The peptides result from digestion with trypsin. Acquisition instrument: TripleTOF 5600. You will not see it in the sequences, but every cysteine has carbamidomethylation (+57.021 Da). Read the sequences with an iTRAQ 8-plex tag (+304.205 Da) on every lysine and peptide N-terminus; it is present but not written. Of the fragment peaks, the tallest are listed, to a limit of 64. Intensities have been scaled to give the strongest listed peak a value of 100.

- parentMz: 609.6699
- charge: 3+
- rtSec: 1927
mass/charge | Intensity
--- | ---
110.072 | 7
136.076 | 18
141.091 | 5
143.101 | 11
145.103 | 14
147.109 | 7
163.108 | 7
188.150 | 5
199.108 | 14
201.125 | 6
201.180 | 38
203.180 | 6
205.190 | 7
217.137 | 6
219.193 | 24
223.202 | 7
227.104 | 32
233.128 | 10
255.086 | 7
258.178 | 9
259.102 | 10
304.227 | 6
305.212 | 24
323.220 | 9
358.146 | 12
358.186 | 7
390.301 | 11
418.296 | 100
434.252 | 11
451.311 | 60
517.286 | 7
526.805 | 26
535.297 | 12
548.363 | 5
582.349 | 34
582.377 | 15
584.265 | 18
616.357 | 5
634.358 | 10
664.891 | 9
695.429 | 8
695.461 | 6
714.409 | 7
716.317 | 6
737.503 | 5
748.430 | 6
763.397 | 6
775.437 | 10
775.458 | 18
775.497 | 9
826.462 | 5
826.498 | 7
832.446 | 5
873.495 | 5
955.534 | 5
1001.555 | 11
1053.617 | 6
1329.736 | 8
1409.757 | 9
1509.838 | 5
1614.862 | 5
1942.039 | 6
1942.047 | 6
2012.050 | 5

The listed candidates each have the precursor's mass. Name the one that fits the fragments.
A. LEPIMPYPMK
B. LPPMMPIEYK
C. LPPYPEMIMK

Candidate C.

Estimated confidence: 99%
Marked peaks:
ion	m/z
imm Y	136.076
intact tag	305.212
a1	390.301
b1	418.296
y1	451.311
y2	582.349
int. PPYPE	584.265
b4	775.458
y4	826.498
y5	955.534
b6	1001.555
y9	1409.757